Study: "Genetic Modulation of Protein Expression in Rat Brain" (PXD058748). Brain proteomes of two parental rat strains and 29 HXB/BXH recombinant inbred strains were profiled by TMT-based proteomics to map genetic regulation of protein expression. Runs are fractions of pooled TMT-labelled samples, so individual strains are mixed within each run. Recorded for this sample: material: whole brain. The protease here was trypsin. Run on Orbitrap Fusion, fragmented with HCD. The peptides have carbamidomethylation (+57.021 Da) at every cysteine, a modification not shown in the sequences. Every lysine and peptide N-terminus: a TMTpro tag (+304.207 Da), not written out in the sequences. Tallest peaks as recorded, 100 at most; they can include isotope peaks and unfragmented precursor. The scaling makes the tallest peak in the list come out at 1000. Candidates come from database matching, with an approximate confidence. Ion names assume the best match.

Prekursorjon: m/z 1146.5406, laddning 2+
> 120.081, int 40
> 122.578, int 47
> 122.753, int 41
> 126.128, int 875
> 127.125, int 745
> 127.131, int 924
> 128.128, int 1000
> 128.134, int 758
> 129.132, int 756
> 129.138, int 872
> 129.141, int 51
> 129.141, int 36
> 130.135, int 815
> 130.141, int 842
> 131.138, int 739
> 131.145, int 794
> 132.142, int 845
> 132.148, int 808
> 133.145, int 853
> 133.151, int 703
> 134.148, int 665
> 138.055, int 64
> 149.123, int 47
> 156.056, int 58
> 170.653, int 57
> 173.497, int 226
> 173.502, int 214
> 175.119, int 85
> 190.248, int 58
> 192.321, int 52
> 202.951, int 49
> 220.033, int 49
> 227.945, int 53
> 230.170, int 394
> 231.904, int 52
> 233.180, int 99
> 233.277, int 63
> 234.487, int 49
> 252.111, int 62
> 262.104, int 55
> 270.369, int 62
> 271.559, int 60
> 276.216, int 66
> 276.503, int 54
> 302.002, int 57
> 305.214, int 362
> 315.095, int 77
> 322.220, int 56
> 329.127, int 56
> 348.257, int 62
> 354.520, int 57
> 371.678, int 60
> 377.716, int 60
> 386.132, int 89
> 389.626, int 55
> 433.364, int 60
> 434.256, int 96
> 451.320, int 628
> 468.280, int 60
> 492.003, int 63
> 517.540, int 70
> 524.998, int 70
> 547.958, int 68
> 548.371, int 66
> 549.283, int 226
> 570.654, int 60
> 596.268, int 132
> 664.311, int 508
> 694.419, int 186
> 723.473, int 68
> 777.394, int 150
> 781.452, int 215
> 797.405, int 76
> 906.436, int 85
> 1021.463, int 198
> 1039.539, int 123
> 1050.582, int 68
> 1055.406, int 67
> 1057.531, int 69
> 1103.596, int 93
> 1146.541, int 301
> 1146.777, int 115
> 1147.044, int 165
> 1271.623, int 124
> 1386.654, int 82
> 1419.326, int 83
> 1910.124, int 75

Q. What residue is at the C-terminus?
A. Lysine, i.e. K.

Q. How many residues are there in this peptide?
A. The peptide has 14 residues.

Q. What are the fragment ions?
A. tag reporter = 126.128; tag reporter = 127.125; tag reporter = 127.131; tag reporter = 128.128; tag reporter = 128.134; tag reporter = 129.132; tag reporter = 129.138; tag reporter = 129.141; tag reporter = 129.141; tag reporter = 130.135; tag reporter = 130.141; tag reporter = 131.138; tag reporter = 131.145; tag reporter = 132.142; tag reporter = 132.148; tag reporter = 133.145; tag reporter = 133.151; tag reporter = 134.148; intact tag = 305.214; b(1)+ = 434.256; y(1)+ = 451.320; b(2)+ = 549.283; b(3)+ = 664.311; y(3)+ = 694.419; b(4)+ = 777.394; y(4)+ = 781.452; b(5)+ = 906.436; b(6)+ = 1021.463; y(6)+ = 1039.539; precursor++ = 1146.541; precursor++ M+1 = 1147.044; y(8)+ = 1271.623; y(9)+ = 1386.654

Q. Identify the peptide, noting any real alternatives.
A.
* EDDIEDTMEESGWK - 99%